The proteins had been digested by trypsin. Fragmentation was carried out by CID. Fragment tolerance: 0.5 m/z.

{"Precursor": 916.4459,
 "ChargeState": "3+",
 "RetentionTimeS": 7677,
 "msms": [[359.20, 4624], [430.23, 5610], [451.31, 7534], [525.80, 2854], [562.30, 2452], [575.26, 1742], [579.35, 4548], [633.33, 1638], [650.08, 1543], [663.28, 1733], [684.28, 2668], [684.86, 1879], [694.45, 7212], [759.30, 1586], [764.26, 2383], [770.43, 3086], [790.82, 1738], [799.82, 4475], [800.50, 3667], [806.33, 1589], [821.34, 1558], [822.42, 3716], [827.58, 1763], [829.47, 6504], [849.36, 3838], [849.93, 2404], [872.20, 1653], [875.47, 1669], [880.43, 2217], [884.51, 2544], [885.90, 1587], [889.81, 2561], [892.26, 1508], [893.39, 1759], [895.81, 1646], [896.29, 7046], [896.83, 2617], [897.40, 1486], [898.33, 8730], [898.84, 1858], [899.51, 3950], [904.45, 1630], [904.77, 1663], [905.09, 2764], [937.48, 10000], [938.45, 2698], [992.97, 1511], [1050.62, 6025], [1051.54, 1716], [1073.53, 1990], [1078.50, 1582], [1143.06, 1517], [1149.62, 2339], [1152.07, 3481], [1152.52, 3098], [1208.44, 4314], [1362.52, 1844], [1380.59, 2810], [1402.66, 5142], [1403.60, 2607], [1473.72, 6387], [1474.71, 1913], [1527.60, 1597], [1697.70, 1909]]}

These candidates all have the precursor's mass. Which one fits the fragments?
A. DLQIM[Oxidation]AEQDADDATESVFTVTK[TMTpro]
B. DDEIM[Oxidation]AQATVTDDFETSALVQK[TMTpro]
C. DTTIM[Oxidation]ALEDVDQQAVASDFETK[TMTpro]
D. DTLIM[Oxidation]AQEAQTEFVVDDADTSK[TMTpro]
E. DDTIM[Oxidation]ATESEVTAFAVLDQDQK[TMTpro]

Select E (DDTIM[Oxidation]ATESEVTAFAVLDQDQK[TMTpro]). Counting the matched b and y ions gives 2 for A, 6 for B, 3 for C, 2 for D and 22 for E.

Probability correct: 0.99
Peak assignments: y1+ (451.31) | y2+ (579.35) | y3+ (694.45) | y4+ (822.42) | y5+ (937.48) | y6+ (1050.62) | y6++ (525.80) | y7+ (1149.62) | y7++ (575.26) | y9++ (684.28) | y11++ (770.43) | y13++ (884.51) | y15++ (992.97) | y17++ (1078.50) | y18++ (1152.07) | b6+ (663.28) | b7+ (764.26) | b8+ (893.39) | b11+ (1208.44) | b13+ (1380.59) | b14+ (1527.60) | b15++ (799.82) | b16+ (1697.70) | b16++ (849.36) | y2-NH3+ (562.30) | y18-H2O++ (1143.06) | b13-H2O+ (1362.52) | b15-H2O++ (790.82) | b17-H2O++ (896.83) | y13-H2O++ or b8-H2O+ (875.47) | y5+ M+1 (938.45) | y6+ M+1 (1051.54)